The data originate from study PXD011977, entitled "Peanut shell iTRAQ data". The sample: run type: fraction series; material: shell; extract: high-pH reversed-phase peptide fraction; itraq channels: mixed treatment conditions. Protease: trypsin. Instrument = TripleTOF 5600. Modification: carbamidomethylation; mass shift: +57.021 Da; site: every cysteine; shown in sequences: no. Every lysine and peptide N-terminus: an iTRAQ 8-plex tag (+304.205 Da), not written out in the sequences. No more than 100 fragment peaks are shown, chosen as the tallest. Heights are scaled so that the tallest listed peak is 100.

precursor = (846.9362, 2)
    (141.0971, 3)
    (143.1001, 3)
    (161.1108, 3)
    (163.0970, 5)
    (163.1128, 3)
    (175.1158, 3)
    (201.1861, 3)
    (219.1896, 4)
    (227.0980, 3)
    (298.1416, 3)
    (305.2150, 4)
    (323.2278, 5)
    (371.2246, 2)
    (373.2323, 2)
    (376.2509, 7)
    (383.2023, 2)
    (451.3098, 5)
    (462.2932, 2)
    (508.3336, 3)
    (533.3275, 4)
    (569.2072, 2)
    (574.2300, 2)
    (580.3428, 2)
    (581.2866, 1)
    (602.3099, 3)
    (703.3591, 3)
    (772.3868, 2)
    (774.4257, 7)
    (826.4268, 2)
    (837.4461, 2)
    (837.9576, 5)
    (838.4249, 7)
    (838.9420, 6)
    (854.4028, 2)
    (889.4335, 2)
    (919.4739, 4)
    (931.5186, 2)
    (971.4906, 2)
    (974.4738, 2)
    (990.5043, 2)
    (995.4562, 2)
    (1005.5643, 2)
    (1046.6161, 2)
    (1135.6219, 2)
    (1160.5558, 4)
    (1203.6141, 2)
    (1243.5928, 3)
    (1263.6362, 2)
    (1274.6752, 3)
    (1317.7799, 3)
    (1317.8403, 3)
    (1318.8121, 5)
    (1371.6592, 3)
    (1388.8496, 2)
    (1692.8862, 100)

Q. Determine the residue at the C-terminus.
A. The residue is arginine (R).

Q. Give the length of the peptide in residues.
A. 12 residues.

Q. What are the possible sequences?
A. IDRDDAVNAMLR
Confidence in the match: near certain, 99%

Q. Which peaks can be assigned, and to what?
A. 175.1158 = y1, 305.2150 = intact tag, 533.3275 = b2, 602.3099 = b8^2, 703.3591 = b10^2, 774.4257 = y7, 837.9576 = p-H2O^2, 838.4249 = p-NH3^2, 889.4335 = y8, 919.4739 = b5, 990.5043 = b6, 1160.5558 = y10, 1203.6141 = b8, 1274.6752 = b9, 1692.8862 = p

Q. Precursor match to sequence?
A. The calculated m/z equals 846.9539; accordingly, the error equals -20.8 ppm.

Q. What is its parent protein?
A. NADP-dependent oxidoreductase domain-containing protein (Ahy_A02g006687, A0A445EB02), residues 77 to 88.

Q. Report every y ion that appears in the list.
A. y1, y7, y8 and y10.